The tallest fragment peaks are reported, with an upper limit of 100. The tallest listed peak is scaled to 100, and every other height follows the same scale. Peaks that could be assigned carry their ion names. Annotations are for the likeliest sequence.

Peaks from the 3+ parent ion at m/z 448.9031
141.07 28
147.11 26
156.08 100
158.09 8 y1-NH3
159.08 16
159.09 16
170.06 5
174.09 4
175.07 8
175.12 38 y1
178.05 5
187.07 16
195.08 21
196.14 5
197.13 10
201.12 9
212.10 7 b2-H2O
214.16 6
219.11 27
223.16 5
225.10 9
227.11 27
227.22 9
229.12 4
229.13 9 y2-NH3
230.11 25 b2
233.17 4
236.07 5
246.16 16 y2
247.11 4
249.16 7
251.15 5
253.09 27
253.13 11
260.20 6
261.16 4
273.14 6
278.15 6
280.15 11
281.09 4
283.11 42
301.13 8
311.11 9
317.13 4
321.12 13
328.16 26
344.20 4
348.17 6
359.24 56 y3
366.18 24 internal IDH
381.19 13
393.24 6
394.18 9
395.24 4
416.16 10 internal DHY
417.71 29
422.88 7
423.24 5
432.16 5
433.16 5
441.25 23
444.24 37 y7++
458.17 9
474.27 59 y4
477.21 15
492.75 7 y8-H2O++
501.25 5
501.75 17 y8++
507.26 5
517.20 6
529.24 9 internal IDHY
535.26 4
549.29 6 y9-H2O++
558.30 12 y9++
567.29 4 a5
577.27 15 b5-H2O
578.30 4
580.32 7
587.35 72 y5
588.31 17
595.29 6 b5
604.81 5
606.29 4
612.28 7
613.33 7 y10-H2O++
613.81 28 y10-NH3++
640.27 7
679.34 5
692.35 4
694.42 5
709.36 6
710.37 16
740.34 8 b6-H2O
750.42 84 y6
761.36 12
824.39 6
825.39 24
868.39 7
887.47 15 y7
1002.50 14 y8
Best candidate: TQIDHYIDIAR - confident
Mods: none; Formula: C59H93N17O19; Precursor error: +3.0 ppm; Matched intensity: 41%; Protein: Reticulon (rtn3, A0A8M9PNQ3); Position in protein: 1082-1092; Protein's organism: Danio rerio; Observed mass: 1343.687 Da; Stretches of unproven order: T1-Q2

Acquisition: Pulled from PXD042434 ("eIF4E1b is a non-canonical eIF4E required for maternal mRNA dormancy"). Organism of origin: Danio rerio. Proteins were subjected to digestion with trypsin. Precursor fragmentation: HCD.